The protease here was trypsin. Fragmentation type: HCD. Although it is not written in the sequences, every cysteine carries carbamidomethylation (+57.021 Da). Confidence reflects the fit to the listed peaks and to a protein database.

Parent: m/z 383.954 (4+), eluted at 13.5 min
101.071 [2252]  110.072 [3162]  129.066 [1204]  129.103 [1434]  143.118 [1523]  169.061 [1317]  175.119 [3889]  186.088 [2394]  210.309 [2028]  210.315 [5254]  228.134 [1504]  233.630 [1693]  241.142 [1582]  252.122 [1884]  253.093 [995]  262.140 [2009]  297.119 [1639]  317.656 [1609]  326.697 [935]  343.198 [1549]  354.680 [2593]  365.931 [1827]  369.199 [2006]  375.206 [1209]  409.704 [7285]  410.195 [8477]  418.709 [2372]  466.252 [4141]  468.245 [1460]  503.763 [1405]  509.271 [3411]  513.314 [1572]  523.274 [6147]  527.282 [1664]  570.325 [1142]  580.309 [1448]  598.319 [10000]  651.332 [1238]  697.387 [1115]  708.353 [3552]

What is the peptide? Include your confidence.
KVDPSAVQGQGPGHR 0.99

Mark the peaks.
y1 = 175.119, y3 = 369.199, y4 = 466.252, y4++ = 233.630, y5 = 523.274, y5++ = 262.140, y6 = 651.332, y7 = 708.353, y7++ = 354.680, y8++ = 418.709, y9++ = 468.245, y10++ = 503.763, b3 = 343.198, b5 = 527.282, b6 = 598.319, b7 = 697.387, y6-NH3++ = 317.656, y8-NH3++ = 410.195, b5-H2O = 509.271, b6-H2O = 580.309, a6 = 570.325, int. QG = 186.088, int. VQ = 228.134, Q immonium = 101.071, H immonium = 110.072

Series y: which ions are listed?
y1, y3, y4, y5, y6, y7, y8, y9 and y10.

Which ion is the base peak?
m/z 598.319 is identified as b6, representing the first 6 residues (KVDPSA), charge 1+.

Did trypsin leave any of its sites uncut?
Cleavage was missed after K1, for a total of 1.